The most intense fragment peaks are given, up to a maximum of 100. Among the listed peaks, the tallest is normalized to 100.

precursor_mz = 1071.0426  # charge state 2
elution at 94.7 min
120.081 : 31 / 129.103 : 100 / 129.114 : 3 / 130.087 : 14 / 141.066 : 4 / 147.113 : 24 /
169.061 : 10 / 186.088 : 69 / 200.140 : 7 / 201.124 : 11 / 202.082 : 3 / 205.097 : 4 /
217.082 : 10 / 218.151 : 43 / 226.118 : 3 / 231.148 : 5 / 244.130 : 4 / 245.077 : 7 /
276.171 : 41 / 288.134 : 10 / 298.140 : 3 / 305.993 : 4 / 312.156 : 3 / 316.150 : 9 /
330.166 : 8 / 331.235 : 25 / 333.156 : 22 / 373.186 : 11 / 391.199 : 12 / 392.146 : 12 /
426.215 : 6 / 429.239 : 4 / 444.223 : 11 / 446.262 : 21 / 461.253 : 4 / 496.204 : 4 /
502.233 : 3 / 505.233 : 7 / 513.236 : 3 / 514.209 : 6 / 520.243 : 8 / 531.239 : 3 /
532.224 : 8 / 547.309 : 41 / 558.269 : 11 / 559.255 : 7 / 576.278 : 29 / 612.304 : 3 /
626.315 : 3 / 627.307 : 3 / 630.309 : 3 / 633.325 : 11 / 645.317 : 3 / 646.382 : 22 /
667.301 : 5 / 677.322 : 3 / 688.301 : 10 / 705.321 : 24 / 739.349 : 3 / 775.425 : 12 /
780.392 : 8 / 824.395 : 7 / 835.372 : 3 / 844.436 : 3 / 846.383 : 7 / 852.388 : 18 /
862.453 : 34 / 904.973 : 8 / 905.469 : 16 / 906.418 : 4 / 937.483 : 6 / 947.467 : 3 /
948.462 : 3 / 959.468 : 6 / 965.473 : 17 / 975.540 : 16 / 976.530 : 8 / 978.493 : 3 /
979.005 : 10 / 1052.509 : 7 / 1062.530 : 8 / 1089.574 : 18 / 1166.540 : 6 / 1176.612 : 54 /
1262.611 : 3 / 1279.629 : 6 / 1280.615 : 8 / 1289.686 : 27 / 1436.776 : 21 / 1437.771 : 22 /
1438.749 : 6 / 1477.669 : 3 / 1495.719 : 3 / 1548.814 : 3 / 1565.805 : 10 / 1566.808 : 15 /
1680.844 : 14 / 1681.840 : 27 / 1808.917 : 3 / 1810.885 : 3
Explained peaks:
147.113  y1
218.151  y2
331.235  y3
446.262  y4
547.309  y5
646.382  y6
775.425  y7
862.453  y8
975.540  y9
1089.574  y10
1176.612  y11
1289.686  y12
1436.776  y13
1565.805  y14
1680.844  y15
1808.917  y16
904.973  y16^2+
978.493  y17^2+
186.088  b2
333.156  b3
461.253  b4
576.278  b5
705.321  b6
852.388  b7
965.473  b8
1052.509  b9
1166.540  b10
1279.629  b11
1495.719  b13
129.103  y1-18
130.087  y1-17
200.140  y2-18
201.124  y2-17
429.239  y4-17
844.436  y8-18
169.061  b2-17
444.223  b4-17
558.269  b5-18
559.255  b5-17
688.301  b6-17
835.372  b7-17
947.467  b8-18
948.462  b8-17
1262.611  b11-17
739.349  b13-18^2+
677.322  a6
824.395  a7
937.483  a8
1062.530  parent-17^2+
202.082  internal-SN
217.082  internal-SE
244.130  internal-KD
245.077  internal-DE
276.171  internal-FK
298.140  internal-SEV-18
312.156  internal-LSE-18
316.150  internal-SEV
330.166  internal-LSE
391.199  internal-FKD
392.146  internal-DEF
505.233  internal-DEFL
520.243  internal-FKDE
120.081  imm. F
905.469  y16^2+ 13C
1437.771  y13 13C
1566.808  y14 13C
1681.840  y15 13C
Peptide candidates:
1) ANFKDEFLSNLSEVTDIAK [0.99]
Molecular formula: C95H149N23O33
Precursor mass error: +0.9 ppm
Backbone bonds with an ion: 17 of 18
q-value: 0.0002
Protein: Anaerobic nitric oxide reductase flavorubredoxin (FlRd) (FlavoRb) (norV, Q18B19)
Taxon: Clostridioides difficile
Measured neutral mass: 2140.071 Da
Residues whose order the peaks leave open: A1-N2

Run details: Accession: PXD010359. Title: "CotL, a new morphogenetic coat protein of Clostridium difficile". The sample was obtained from Clostridioides difficile 630. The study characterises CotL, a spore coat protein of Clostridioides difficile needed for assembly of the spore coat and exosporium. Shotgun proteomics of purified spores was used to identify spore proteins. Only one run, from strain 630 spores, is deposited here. Spore protein pellets in 8 M urea/100 mM NH4HCO3, sonicated, reduced (TCEP), alkylated (iodoacetamide), digested with Lys-C then trypsin, C18 desalted; nLC-1000 coupled to Q Exactive HF, DDA. Sample conditions: strain: 630; material: spores; extract: total spore proteins, urea 8 M. Proteins were subjected to digestion with trypsin. The instrument in this experiment was Q Exactive HF; ions were fragmented by HCD.